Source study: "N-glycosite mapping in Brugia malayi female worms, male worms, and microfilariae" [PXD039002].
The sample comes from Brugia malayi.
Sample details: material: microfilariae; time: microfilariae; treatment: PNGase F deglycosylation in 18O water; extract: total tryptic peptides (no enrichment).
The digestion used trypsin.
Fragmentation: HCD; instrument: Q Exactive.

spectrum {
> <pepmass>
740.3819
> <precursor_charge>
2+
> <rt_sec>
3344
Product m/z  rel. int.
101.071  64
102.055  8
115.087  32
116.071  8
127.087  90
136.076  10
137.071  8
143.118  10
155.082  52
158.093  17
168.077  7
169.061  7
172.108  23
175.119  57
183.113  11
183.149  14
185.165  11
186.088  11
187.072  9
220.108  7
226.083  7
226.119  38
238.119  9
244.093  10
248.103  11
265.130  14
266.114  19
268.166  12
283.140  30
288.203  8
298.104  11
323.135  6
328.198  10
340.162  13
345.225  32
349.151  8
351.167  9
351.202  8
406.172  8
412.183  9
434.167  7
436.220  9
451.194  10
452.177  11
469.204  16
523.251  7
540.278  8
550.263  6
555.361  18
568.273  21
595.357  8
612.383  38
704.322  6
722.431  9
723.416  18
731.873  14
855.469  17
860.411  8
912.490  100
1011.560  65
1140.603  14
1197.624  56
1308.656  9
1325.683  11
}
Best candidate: GPQGEVGDQGPLGLR
Conf.: 0.99
Next best: none close
Modified residues: none
Calculated monoisotopic mass: 1478.7478 Da
Precursor mass error: +1.0 ppm
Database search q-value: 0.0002
Species: Brugia malayi
Residues the ladder does not order: G1-P2, D8-Q9, P11-L12
Fragment annotation: 101.071: imm Q; 102.055: imm E; 127.087: a2; 137.071: b2-H2O; 155.082: b2; 158.093: y1-NH3; 169.061: int(GE-H2O); 175.119: y1; 186.088: int(QG); 187.072: int(GE); 226.119: int(PQ); 244.093: int(DQ); 265.130: b3-H2O; 266.114: b3-NH3; 268.166: int(GPL); 283.140: b3; 288.203: y2; 323.135: b4-NH3; 328.198: y3-NH3; 340.162: b4; 345.225: y3; 412.183: int(PQGE); 451.194: b5-H2O; 452.177: b5-NH3; 469.204: b5; 540.278: a6; 550.263: b6-H2O; 555.361: y5; 568.273: b6; 595.357: y6-NH3; 612.383: y6; 723.416: y7-NH3; 731.873: p-NH3 2+; 855.469: y8; 912.490: y9; 1011.560: y10; 1140.603: y11; 1197.624: y12; 1308.656: y13-NH3; 1325.683: y13